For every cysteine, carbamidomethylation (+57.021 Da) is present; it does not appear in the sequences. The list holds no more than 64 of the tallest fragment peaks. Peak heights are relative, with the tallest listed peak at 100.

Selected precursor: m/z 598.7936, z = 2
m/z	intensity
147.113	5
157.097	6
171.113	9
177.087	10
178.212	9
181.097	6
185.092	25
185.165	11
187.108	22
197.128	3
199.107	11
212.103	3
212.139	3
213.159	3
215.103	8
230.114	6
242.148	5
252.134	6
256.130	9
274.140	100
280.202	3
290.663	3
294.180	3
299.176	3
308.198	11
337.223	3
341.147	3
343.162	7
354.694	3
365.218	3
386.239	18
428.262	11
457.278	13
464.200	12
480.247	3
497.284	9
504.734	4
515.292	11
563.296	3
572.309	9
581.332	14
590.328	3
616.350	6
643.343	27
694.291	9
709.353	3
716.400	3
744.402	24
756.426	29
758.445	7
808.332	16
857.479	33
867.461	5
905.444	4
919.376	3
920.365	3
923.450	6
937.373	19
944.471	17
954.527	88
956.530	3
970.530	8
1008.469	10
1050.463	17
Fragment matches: y2 177.087, y3 274.140, y6 581.332, b2 215.103, b3 343.162, b9 923.450, y3-H2O 256.130, b9-H2O 905.444, a2 187.108, int. GPP 252.134, int. PPL 308.198, int. GPPL 365.218
Peptide call: DVQTDGPPLPSA - fairly high
PTMs: none
Calculated mass: 1195.5721 Da
Mass error: +0.5 ppm
Explained intensity: 26%
Bond coverage: 5 of 11
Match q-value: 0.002
Protein's organism: Trichoplusia ni
Residues whose order the peaks leave open: D1-V2, T4-G6, P7-L9, S11-A12

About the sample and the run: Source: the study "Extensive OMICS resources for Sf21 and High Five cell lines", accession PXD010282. Organisms in this study: Spodoptera frugiperda and Trichoplusia ni. Conditions of this sample: strain: High Five; material: cells; extract: tryptic peptides, high pH reversed-phase prefractionated; method: MaxQuant Andromeda peak list, HCD FTMS. The digest was prepared with trypsin. Peaks come from MaxQuant's processed lists, in which most multiply charged fragments are given as 1+.